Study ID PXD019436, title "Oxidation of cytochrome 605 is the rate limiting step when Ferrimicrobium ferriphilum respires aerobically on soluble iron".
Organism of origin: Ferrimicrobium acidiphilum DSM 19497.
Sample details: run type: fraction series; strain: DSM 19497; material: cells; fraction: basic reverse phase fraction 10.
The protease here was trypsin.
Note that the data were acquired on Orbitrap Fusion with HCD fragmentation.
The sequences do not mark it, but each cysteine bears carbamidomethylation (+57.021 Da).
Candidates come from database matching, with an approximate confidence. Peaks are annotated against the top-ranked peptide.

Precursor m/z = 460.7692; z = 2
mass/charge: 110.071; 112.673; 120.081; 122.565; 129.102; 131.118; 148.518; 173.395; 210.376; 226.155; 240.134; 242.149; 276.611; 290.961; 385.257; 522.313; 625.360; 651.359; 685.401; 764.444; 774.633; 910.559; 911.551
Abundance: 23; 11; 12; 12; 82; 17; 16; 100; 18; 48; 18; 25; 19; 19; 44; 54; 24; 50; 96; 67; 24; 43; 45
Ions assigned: y3 +PLR 385.26, y4 +H 522.31, y5 +E 651.36, y6 +I 764.44, a2 129.10, imm(H) 110.07
Candidate sequences:
  GVIEHPLR, probability 99%
Chemical formula: C41H69N13O11
Theoretical neutral mass: 919.5240 Da
Precursor mass error: -0.1 ppm
Share of listed intensity explained: 37%
Bond coverage: 4 of 7
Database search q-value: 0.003
From protein: Phosphoglucosamine mutase (glmM, A0A0D8FWV7)
Taxon: Ferrimicrobium acidiphilum
Precursor neutral mass: 919.524 Da
Cleavage: one end was not made by the enzyme
Order taken from the database: G1-V2, P6-R8